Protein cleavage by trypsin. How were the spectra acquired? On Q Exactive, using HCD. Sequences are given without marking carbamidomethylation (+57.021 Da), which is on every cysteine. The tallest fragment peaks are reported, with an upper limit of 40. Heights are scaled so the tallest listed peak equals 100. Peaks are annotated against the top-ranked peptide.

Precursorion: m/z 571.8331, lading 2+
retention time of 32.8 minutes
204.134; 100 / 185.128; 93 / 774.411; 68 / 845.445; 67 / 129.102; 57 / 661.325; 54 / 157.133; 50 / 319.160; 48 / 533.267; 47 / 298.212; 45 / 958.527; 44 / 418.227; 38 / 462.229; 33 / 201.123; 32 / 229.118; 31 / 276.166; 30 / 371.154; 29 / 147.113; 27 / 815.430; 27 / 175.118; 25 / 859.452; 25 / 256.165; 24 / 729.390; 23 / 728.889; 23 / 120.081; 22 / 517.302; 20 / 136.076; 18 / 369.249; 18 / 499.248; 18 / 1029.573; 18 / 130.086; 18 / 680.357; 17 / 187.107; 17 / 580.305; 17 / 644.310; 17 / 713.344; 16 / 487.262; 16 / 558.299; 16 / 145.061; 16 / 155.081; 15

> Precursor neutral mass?
The neutral mass is 1141.652 Da, from (m/z − 1.00728) × 2.

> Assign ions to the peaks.
  175.118 y1 +R
  276.166 y2 +T
  462.229 y4 +GE
  533.267 y5 +A
  661.325 y6 +Q
  774.411 y7 +L
  845.445 y8 +A
  958.527 y9 +L
  1029.573 y10 +A
  185.128 b2 +IA
  298.212 b3 +L
  369.249 b4 +A
  157.133 a2
  256.165 internal-ALA

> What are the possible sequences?
1) IALALQAGETR (prob. 0.99)

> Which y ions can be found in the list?
y1, y2, y4, y5, y6, y7, y8, y9 and y10.

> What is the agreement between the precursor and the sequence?
Computed m/z 571.8300, giving +5.4 ppm error.

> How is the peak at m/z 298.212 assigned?
What appears at m/z 298.212 is b3, namely the first 3 residues (IAL), charge 1+.

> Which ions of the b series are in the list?
b2, b3 and b4.